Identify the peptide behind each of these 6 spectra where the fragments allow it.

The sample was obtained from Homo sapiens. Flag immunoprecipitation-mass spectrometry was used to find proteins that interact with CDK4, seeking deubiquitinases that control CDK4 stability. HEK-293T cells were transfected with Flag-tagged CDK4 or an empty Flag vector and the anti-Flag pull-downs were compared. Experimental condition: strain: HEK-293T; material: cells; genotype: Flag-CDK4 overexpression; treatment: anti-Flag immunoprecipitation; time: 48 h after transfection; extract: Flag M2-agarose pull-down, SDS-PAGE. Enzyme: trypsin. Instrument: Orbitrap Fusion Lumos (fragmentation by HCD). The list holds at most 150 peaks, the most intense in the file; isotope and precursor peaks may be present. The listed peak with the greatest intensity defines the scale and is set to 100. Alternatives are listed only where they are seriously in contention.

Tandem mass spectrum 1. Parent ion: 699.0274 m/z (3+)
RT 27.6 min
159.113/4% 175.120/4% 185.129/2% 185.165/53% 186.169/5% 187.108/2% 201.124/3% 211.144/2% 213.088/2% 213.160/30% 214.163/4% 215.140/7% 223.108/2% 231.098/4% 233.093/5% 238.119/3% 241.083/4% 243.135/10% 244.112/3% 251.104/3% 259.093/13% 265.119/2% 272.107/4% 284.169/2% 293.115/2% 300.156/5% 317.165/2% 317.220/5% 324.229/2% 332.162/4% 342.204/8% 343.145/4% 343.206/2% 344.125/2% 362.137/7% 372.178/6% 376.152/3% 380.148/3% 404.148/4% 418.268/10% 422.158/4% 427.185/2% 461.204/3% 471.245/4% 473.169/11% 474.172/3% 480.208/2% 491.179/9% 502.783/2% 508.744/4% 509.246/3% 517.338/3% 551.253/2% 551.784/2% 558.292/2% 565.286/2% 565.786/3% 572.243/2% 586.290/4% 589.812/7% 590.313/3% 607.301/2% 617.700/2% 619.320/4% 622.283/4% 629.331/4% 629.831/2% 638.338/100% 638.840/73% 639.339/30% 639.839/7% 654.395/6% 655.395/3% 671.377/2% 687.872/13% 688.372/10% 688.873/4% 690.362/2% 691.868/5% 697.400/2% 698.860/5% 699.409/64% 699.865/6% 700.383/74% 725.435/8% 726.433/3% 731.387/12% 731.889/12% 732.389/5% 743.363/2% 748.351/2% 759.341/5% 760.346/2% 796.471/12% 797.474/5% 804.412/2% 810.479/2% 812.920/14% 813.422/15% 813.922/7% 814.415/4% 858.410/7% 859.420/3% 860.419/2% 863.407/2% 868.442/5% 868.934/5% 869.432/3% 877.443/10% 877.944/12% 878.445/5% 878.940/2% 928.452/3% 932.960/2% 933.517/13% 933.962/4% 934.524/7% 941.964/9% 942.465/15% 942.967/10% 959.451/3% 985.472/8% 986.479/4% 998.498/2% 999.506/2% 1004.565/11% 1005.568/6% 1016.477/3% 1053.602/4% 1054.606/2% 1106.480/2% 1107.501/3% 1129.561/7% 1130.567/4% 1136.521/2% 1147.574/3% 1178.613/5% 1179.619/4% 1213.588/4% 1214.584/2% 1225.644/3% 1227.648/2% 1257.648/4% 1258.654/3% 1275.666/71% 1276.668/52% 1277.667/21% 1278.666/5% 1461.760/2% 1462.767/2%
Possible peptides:
1. VLEEYSVPC(pam)AHAAHVTGLK (prob. 75%)
Measured neutral mass: 2094.060 Da
Fragment matches: 317.220 y3, 159.113 y3++, 418.268 y4, 517.338 y5, 654.395 y6, 725.435 y7, 796.471 y8, 1004.565 y10, 502.783 y10++, 1178.613 y11, 589.812 y11++, 1275.666 y12, 638.338 y12++, 687.872 y13++, 1461.760 y14, 731.387 y14++, 812.920 y15++, 877.443 y16++, 941.964 y17++, 998.498 y18++, 213.160 b2, 342.204 b3, 471.245 b4, 201.124 y4-NH3++, 1257.648 y12-H2O, 629.331 y12-H2O++, 804.412 y15-NH3++, 868.442 y16-H2O++, 932.960 y17-H2O++, 185.165 a2, 187.108 internal-SV, 215.140 internal-LE-CO, 223.108 internal-YS-CO, 231.098 internal-EE-CO, 233.093 internal-YS-H2O, 241.083 internal-EE-H2O, 243.135 internal-LE, 244.112 internal-PC(pam)-CO, 251.104 internal-YS, 259.093 internal-EE, 265.119 internal-EY-CO, 272.107 internal-PC(pam), 293.115 internal-EY, 343.145 internal-PC(pam)A, 362.137 internal-EYS-H2O, 372.178 internal-LEE, 380.148 internal-EYS, 404.148 internal-EEY-H2O, 422.158 internal-EEY, 622.283 internal-PC(pam)AHAA, 186.169 a2 isotope, 214.163 b2 isotope, 343.206 b3 isotope, 590.313 y11++ isotope, 629.831 y12-H2O++ isotope, 638.840 y12++ isotope, 639.339 y12++ 2nd isotope, 639.839 y12++ 3rd isotope, 655.395 y6 isotope, 688.372 y13++ isotope, 688.873 y13++ 2nd isotope, 726.433 y7 isotope, 731.889 y14++ isotope, 732.389 y14++ 2nd isotope, 797.474 y8 isotope, 813.422 y15++ isotope, 813.922 y15++ 2nd isotope, 877.944 y16++ isotope, 878.445 y16++ 2nd isotope, 878.940 y16++ 3rd isotope, 942.465 y17++ isotope, 942.967 y17++ 2nd isotope, 1005.568 y10 isotope, 1179.619 y11 isotope, 1258.654 y12-H2O isotope, 1276.668 y12 isotope, 1277.667 y12 2nd isotope, 1278.666 y12 3rd isotope, 1462.767 y14 isotope

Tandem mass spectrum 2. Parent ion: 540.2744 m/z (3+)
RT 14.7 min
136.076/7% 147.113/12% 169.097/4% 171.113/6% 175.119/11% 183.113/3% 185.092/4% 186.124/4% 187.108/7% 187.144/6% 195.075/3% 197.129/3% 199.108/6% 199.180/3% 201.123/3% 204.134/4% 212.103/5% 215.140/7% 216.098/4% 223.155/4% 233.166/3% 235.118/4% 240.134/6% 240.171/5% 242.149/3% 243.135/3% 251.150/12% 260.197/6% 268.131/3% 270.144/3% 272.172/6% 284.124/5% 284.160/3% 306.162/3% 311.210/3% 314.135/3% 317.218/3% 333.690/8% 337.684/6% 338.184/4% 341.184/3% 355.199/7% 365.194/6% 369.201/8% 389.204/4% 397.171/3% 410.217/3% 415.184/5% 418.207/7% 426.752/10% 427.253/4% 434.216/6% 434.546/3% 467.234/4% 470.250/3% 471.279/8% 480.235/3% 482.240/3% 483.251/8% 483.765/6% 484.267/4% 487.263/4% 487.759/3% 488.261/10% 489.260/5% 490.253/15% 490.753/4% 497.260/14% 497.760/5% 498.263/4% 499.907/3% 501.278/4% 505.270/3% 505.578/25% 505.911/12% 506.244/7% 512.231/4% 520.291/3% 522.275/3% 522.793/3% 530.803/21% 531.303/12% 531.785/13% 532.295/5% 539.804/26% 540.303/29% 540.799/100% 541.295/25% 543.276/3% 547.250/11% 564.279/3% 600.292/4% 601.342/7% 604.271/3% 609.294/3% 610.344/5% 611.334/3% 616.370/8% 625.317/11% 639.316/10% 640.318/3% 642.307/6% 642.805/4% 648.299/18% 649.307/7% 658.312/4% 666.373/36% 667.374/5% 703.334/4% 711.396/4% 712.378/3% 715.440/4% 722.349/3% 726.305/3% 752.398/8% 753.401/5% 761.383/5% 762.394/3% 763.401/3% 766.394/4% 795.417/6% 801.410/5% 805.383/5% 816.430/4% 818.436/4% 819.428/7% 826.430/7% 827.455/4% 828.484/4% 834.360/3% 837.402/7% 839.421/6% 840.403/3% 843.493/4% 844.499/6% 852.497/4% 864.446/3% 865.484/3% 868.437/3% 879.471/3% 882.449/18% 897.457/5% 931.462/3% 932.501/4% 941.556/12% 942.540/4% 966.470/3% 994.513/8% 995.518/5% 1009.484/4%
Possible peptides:
1. LHSC(pam)LPADTLQGHR (prob. 40%)
Measured neutral mass: 1617.801 Da
Fragment matches: 175.119 y1, 369.201 y3, 497.260 y4, 610.344 y5, 711.396 y6, 826.430 y7, 897.457 y8, 994.513 y9, 251.150 b2, 512.231 b4, 625.317 b5, 1009.484 b9, 480.235 y4-NH3, 223.155 a2, 498.263 y4 isotope, 995.518 y9 isotope

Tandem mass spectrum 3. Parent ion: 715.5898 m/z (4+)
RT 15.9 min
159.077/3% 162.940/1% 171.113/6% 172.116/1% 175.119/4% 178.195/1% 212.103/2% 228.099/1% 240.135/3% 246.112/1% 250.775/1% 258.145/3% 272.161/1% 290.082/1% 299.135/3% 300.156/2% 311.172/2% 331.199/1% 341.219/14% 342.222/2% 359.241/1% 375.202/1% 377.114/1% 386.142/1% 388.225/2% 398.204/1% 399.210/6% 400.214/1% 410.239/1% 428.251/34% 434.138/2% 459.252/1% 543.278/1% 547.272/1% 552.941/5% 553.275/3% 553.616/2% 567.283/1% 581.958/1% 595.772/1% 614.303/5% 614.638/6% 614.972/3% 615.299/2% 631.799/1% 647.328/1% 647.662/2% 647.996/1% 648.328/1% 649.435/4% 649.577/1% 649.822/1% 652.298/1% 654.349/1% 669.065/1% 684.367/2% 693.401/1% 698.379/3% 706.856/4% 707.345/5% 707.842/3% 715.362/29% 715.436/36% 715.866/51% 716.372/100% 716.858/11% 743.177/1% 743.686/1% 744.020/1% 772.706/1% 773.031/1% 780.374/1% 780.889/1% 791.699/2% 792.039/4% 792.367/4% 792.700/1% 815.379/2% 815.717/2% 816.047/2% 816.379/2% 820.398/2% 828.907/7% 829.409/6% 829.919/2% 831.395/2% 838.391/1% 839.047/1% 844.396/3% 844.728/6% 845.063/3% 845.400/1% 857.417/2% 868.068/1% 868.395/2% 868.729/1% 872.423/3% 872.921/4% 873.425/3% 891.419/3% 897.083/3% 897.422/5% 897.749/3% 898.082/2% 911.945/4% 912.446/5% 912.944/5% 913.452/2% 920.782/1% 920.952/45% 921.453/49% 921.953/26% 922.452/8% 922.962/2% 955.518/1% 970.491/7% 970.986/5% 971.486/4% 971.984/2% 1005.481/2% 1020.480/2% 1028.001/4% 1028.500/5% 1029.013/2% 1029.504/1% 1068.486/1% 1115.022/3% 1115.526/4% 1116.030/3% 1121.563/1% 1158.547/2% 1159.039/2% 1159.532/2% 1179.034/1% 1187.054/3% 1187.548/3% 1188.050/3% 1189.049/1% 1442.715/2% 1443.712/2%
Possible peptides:
1. VASASAGSC(pam)DVPSPFNHRPGSHLDSHR (prob. 90%)
Modifications: propionamide on C9
Error: +1.2 ppm
Taxon: Homo sapiens
Measured neutral mass: 2858.330 Da
Fragment matches: 175.119 y1, 399.210 y3, 1005.481 y9, 649.822 y11++, 706.856 y12++, 780.374 y13++, 828.907 y14++, 552.941 y14+++, 872.423 y15++, 581.958 y15+++, 920.952 y16++, 614.303 y16+++, 970.491 y17++, 647.328 y17+++, 1028.001 y18++, 1115.022 y19++, 743.686 y19+++, 1158.547 y20++, 772.706 y20+++, 1187.054 y21++, 791.699 y21+++, 815.379 y22+++, 844.396 y23+++, 868.068 y24+++, 897.083 y25+++, 171.113 b2, 258.145 b3, 891.419 y8-NH3, 820.398 y14-NH3++, 911.945 y16-H2O++, 912.446 y16-NH3++, 240.135 b3-H2O, 311.172 b4-H2O, 398.204 b5-H2O, 159.077 internal-AS, 290.082 internal-C(pam)D, 377.114 internal-SC(pam)D, 172.116 b2 isotope, 400.214 y3 isotope, 553.275 y14+++ isotope, 614.638 y16+++ isotope, 614.972 y16+++ 2nd isotope, 647.662 y17+++ isotope, 647.996 y17+++ 2nd isotope, 648.328 y17+++ 3rd isotope, 744.020 y19+++ isotope, 792.039 y21+++ isotope, 792.367 y21+++ 2nd isotope, 792.700 y21+++ 3rd isotope, 815.717 y22+++ isotope, 816.047 y22+++ 2nd isotope, 816.379 y22+++ 3rd isotope, 829.409 y14++ isotope, 844.728 y23+++ isotope, 845.063 y23+++ 2nd isotope, 845.400 y23+++ 3rd isotope, 868.395 y24+++ isotope, 868.729 y24+++ 2nd isotope, 872.921 y15++ isotope, 873.425 y15++ 2nd isotope, 897.422 y25+++ isotope, 897.749 y25+++ 2nd isotope, 898.082 y25+++ 3rd isotope, 912.944 y16-NH3++ isotope, 913.452 y16-NH3++ 2nd isotope, 921.453 y16++ isotope, 921.953 y16++ 2nd isotope, 922.452 y16++ 3rd isotope, 970.986 y17++ isotope, 971.486 y17++ 2nd isotope, 971.984 y17++ 3rd isotope, 1028.500 y18++ isotope, 1115.526 y19++ isotope, 1116.030 y19++ 2nd isotope, 1159.039 y20++ isotope, 1159.532 y20++ 2nd isotope, 1187.548 y21++ isotope, 1188.050 y21++ 2nd isotope

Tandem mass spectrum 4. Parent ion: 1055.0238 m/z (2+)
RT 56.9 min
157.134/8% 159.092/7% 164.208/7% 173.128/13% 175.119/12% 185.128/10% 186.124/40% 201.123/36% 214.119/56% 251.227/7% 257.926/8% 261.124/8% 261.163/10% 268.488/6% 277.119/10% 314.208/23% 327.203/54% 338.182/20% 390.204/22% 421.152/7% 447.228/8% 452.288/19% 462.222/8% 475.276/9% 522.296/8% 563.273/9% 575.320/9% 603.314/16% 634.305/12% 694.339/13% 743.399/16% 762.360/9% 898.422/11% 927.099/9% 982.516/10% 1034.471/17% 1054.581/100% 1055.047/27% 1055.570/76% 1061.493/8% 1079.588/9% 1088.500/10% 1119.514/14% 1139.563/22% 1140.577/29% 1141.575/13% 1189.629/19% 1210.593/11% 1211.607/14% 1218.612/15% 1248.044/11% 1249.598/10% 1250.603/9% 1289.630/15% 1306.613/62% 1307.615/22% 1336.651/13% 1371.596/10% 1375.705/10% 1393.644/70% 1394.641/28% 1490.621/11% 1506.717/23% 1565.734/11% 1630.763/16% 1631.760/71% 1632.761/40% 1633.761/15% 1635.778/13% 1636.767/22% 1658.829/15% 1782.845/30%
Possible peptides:
1. NVIFEISPTE(cam)EVGDFEVK (prob. 20%)
2. NVIFEISPTEE(cam)VGDFEVK (prob. 20%)
Positional isomers that this scan does not fully resolve.
Measured neutral mass: 2108.033 Da
Fragment matches for the first candidate: 522.296 y4, 694.339 y6, 1306.613 y11, 1393.644 y12, 1506.717 y13, 1635.778 y14, 1782.845 y15, 214.119 b2, 327.203 b3, 603.314 b5, 186.124 a2, 575.320 a5, 390.204 internal-IFE, 1307.615 y11 isotope, 1394.641 y12 isotope

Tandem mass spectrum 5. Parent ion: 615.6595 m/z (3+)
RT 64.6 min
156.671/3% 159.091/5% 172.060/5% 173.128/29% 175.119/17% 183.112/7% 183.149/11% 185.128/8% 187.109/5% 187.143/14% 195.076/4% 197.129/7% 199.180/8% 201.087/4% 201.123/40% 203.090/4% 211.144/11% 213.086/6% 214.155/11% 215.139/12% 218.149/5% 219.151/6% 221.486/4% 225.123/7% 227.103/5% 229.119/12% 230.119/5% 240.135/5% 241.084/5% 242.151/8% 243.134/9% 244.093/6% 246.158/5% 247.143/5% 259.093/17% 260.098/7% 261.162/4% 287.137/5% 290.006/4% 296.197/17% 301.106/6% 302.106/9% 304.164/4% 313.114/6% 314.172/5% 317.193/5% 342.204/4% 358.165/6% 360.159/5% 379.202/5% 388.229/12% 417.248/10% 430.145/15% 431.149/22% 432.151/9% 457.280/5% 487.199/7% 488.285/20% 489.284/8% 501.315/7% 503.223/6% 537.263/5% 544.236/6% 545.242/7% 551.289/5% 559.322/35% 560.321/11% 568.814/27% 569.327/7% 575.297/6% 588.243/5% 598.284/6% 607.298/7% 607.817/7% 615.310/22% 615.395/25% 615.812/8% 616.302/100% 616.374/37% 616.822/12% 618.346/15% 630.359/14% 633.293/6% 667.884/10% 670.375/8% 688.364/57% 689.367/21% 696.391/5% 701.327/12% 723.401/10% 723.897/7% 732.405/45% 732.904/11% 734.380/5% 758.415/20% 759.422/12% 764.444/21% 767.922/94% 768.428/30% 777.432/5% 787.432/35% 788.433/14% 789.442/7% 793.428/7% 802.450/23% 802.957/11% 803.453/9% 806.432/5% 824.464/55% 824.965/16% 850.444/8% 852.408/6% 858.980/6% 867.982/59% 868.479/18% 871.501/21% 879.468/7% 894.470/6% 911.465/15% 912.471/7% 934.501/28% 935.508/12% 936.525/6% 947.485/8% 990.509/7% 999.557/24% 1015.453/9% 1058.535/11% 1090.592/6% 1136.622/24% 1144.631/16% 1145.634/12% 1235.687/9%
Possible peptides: none found
Measured neutral mass: 1843.957 Da

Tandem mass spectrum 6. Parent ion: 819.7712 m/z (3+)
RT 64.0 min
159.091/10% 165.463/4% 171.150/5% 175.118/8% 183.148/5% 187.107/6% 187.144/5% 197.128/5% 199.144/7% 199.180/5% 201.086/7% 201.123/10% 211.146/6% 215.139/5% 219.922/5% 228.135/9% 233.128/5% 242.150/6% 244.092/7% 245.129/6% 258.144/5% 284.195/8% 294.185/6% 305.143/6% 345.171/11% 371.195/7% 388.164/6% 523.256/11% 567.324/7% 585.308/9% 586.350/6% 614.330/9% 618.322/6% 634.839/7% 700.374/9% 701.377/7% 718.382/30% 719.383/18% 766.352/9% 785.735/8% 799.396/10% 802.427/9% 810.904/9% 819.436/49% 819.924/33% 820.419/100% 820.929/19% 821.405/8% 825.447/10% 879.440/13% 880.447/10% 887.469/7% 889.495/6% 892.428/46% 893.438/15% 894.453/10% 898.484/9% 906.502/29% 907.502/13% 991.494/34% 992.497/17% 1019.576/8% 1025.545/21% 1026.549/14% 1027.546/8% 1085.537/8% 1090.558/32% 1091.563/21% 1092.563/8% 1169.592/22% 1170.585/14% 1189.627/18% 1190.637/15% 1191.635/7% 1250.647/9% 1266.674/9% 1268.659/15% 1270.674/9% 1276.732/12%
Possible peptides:
1. GLLC(cam)GLGAGVAEAVVVVC(pam)PMETIK (prob. 40%)
Measured neutral mass: 2456.292 Da
Fragment matches: 718.382 y6, 892.428 y7, 991.494 y8, 1090.558 y9, 1189.627 y10, 284.195 b3, 614.330 b6, 898.484 b10, 1169.592 b13, 1268.659 b14, 700.374 y6-H2O, 1270.674 y11-H2O, 1250.647 b14-H2O, 228.135 internal-GLG, 242.150 internal-LGA, 388.164 internal-C(cam)GLG, 701.377 y6-H2O isotope, 719.383 y6 isotope, 893.438 y7 isotope, 992.497 y8 isotope, 1091.563 y9 isotope, 1092.563 y9 2nd isotope, 1170.585 b13 isotope, 1190.637 y10 isotope, 1191.635 y10 2nd isotope